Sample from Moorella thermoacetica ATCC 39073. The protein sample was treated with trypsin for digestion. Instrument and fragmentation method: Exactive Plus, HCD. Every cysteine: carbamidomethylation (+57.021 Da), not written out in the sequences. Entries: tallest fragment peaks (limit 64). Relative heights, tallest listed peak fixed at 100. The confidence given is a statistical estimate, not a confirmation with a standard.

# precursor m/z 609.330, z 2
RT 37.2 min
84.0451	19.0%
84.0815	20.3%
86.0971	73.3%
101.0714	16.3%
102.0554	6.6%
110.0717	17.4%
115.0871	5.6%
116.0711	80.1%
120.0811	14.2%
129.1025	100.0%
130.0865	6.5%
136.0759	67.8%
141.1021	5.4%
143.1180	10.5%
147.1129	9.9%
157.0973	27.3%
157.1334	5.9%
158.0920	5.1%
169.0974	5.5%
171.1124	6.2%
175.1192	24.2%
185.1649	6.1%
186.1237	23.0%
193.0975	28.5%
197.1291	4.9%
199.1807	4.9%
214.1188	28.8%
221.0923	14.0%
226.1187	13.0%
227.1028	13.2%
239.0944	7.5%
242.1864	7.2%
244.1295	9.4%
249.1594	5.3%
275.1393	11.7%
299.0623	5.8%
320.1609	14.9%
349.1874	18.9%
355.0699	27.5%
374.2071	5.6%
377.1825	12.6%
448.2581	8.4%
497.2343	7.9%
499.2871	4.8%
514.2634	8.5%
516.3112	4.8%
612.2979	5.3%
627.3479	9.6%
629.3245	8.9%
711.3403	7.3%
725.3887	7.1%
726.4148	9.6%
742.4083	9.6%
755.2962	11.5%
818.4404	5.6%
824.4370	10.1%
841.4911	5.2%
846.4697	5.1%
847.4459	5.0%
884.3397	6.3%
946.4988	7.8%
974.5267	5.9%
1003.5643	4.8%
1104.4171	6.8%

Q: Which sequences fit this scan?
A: GVGYVLKEQQP [0.99]

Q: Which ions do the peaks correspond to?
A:
* 129.10 = a2
* 116.07 = y1
* 86.10 = imm. L/I
* 136.08 = imm. Y
* 214.12 = b3
* 193.10 = int. GY-CO
* 157.10 = b2
* 186.12 = a3
* 84.08 = imm. K-NH3
* 84.05 = imm. E-H2O
* 349.19 = a4
* 101.07 = imm. Q
* 320.16 = int. VGY
* 221.09 = int. GY
* 227.10 = y2-NH3
* 226.12 = y2-H2O
* 377.18 = b4
* 742.41 = y6
* 244.13 = y2
* 629.32 = y5
* 514.26 = int. KEQQ
* 242.19 = int. LK
* 725.39 = y6-NH3
* 102.06 = imm. E
* 974.53 = b9
* 612.30 = y5-NH3
* 841.49 = y7
* 846.47 = b8
* 499.29 = int. LKEQ

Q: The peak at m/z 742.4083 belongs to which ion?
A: The annotation at m/z 742.4083 is y6, which stands for the last 6 residues (LKEQQP), charge 1+.